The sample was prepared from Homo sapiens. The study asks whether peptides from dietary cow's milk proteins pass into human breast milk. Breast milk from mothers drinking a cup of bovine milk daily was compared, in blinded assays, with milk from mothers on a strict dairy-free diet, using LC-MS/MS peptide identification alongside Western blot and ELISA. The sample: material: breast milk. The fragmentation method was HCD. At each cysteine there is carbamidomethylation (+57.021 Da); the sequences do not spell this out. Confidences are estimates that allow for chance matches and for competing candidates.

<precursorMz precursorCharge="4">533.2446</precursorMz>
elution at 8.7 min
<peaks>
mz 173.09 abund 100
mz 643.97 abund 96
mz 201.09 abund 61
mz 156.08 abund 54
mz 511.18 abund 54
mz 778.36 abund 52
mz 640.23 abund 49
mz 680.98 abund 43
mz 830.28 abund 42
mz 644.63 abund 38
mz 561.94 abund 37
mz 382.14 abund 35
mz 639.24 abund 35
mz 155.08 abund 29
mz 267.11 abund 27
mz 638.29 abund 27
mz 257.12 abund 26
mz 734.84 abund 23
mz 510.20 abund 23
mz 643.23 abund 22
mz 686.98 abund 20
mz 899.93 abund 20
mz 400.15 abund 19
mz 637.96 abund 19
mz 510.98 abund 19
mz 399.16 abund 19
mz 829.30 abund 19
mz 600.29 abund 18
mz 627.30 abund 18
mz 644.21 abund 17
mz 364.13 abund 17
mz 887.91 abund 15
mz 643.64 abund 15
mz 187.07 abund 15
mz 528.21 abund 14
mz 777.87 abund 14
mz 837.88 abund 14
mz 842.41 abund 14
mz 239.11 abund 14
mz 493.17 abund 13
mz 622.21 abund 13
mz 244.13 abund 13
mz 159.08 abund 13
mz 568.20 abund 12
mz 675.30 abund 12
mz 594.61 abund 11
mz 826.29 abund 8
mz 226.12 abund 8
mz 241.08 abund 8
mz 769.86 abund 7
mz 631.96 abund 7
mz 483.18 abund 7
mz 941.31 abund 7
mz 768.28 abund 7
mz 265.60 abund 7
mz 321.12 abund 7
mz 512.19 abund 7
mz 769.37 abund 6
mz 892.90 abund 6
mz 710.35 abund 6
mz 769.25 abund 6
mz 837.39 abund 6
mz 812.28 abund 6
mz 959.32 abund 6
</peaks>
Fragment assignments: 156.08 = y1+, 173.09 = a2+, 201.09 = b2+, 239.11 = y2-H2O+, 244.13 = internal DK, 257.12 = y2+, 267.11 = internal EH, 561.94 = y14+++, 600.29 = y15+++, 627.30 = y10++, 643.97 = y16+++, 686.98 = y17+++, 734.84 = y12++, 769.86 = y13-NH3++, 778.36 = y13++, 842.41 = y14++, 899.93 = y15++
Sequences that fit:
#1 AEMDKSSQETQ(deam)RSEHKTH (prob. 0.90)
#2 AEMDKSSQ(deam)ETQRSEHKTH (prob. 0.10)
Calculated monoisotopic mass: 2128.9444 Da
From protein: Perilipin-2 (PLIN2, Q99541)
Location: 420-437
Organism: Homo sapiens
Stretches of unproven order: S7-Q8, E9-K16